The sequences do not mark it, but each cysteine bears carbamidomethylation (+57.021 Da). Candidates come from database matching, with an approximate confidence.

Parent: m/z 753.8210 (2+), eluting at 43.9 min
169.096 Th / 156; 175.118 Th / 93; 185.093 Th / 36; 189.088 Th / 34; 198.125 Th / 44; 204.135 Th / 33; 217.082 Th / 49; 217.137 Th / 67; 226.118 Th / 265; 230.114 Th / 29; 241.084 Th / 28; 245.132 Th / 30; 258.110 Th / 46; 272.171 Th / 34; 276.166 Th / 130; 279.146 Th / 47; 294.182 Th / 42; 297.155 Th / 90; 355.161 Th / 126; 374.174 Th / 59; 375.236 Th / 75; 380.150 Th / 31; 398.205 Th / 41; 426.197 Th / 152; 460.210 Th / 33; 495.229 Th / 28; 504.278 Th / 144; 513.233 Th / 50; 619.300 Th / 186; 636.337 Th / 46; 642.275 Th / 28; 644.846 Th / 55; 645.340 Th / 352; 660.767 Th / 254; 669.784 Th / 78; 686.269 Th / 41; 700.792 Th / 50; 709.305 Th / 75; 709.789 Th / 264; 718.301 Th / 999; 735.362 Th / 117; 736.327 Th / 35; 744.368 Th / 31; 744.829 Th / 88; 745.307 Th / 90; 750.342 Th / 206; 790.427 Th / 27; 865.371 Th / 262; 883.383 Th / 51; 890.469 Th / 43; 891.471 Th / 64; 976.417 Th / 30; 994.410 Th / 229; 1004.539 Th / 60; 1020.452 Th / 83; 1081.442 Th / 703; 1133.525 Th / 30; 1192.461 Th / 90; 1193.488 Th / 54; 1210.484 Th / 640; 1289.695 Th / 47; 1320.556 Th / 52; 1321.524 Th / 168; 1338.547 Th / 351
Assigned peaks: 169.096 (b2), 175.118 (y1), 189.088 (int. ES-CO), 198.125 (int. PQ-CO), 217.082 (int. ES), 226.118 (int. PQ), 230.114 (int. QE-CO), 258.110 (int. QE), 276.166 (y2), 279.146 (b3-H2O), 297.155 (b3), 355.161 (int. PQE), 375.236 (y3), 398.205 (a4), 426.197 (b4), 504.278 (y4), 513.233 (b5), 619.300 (y5), 642.275 (b6), 660.767 (y11-H2O++), 669.784 (y11++), 709.305 (y12-H2O++), 709.789 (y12-NH3++), 718.301 (y12++), 745.307 (parent-NH3++), 750.342 (y6), 865.371 (y7), 994.410 (y8), 1081.442 (y9), 1192.461 (y10-H2O), 1210.484 (y10), 1321.524 (y11-NH3), 1338.547 (y11)
Sequence: APQESEDMDEVTR [99%]
Molecular formula: C59H95N17O27S; Precursor error: -2.0 ppm; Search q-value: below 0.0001; Observed mass: 1505.627 Da; Stretches of unproven order: none

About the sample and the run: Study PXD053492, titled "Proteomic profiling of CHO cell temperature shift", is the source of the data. Biological source: Cricetulus griseus. Recorded for this sample: strain: CHO-K1 (monoclonal antibody producing); material: cells; medium: SFM-II; treatment: temperature shift to 31 °C. Digestion of the proteins employed trypsin. Instrument: Orbitrap Eclipse (fragmentation by HCD).